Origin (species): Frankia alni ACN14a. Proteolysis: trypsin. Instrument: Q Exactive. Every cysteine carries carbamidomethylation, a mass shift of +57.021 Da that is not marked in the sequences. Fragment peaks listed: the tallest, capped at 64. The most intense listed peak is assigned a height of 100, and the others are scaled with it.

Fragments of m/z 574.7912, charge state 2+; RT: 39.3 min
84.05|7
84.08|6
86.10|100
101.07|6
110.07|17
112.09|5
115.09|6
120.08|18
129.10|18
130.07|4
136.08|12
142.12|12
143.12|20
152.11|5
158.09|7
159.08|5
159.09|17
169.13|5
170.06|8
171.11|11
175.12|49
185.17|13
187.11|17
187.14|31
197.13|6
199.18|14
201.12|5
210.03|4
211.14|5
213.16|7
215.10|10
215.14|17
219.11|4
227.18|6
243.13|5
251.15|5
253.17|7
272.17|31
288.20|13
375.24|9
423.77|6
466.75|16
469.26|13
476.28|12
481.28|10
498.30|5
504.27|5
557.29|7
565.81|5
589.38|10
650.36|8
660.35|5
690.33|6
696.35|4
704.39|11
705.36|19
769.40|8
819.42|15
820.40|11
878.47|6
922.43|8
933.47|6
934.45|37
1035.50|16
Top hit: LTDDDLTSLR
Reliability: 0.99
Modifications: none
Calculated monoisotopic mass: 1147.5721 Da
Bond coverage: 8 of 9
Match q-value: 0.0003
Protein's organism: Frankia alni
Precursor neutral mass: 1147.568 Da
Peak labels: {"86.10": "imm. L/I", "175.12": "y1", "934.45": "y8", "187.14": "a2", "215.14": "b2", "1035.50": "y9", "819.42": "y7", "288.20": "y2", "476.28": "y4", "704.39": "y6", "375.24": "y3", "158.09": "y1-NH3", "197.13": "b2-H2O", "112.09": "imm. R-NH3", "201.12": "int SL"}